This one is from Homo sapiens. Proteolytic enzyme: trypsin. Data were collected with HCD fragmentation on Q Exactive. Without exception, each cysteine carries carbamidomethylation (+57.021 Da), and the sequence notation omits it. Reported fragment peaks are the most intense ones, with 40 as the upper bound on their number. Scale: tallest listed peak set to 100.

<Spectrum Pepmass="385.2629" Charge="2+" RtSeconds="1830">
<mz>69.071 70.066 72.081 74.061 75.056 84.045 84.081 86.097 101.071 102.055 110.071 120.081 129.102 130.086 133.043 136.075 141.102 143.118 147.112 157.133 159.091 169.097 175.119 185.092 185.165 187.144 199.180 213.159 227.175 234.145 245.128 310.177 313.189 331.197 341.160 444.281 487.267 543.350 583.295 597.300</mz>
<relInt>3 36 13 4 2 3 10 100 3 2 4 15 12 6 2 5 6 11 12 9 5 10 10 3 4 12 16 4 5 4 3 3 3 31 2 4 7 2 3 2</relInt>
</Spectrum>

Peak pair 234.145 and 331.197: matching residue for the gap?
Subtraction gives 97.052, which matches the residue mass of proline (P) (97.053).

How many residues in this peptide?
7 residues in total.

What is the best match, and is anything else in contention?
ILVIPSK, firm

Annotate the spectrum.
mz,ion
70.066,imm. P
72.081,imm. V
84.081,imm. K-NH3
86.097,imm. L/I
129.102,y1-H2O
130.086,y1-NH3
147.112,y1
185.092,internal PS
185.165,internal LV-CO
199.180,a2
213.159,internal LV
227.175,b2
234.145,y2
313.189,y3-H2O
331.197,y3
444.281,y4
543.350,y5

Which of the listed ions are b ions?
b2.

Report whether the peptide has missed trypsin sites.
Zero.